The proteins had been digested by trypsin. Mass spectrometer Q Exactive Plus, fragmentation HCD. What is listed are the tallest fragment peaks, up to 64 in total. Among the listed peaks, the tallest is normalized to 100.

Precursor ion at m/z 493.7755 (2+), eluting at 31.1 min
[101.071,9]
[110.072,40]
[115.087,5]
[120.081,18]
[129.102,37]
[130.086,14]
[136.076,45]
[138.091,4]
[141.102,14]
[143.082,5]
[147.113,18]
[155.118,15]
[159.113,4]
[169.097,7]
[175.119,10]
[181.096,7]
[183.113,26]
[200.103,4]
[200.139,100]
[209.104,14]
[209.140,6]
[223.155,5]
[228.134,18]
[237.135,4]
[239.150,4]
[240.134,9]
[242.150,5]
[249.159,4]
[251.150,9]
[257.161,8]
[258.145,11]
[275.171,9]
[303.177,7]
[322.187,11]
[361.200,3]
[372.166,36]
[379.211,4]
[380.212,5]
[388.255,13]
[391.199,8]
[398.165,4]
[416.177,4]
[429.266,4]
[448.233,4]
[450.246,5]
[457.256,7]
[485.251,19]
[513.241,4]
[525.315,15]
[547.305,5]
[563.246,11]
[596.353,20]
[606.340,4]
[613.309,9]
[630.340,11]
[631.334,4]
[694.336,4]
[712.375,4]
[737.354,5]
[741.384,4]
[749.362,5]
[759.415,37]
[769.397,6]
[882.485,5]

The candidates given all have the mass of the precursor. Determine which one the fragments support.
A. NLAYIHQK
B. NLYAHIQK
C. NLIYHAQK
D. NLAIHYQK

B (NLYAHIQK).

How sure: confident
Peaks accounted for: 101.071 [Q immonium], 110.072 [H immonium], 129.102 [y1-H2O], 130.086 [y1-NH3], 136.076 [Y immonium], 147.113 [y1], 200.139 [a2], 209.104 [internal AH], 223.155 [internal HI-CO], 228.134 [b2], 242.150 [internal IQ], 251.150 [internal HI], 257.161 [y2-H2O], 258.145 [y2-NH3], 275.171 [y2], 322.187 [internal AHI], 372.166 [internal YAH], 379.211 [internal HIQ], 380.212 [y6++], 388.255 [y3], 391.199 [b3], 450.246 [internal AHIQ], 485.251 [internal LYAH], 525.315 [y4], 596.353 [y5], 712.375 [b6], 759.415 [y6]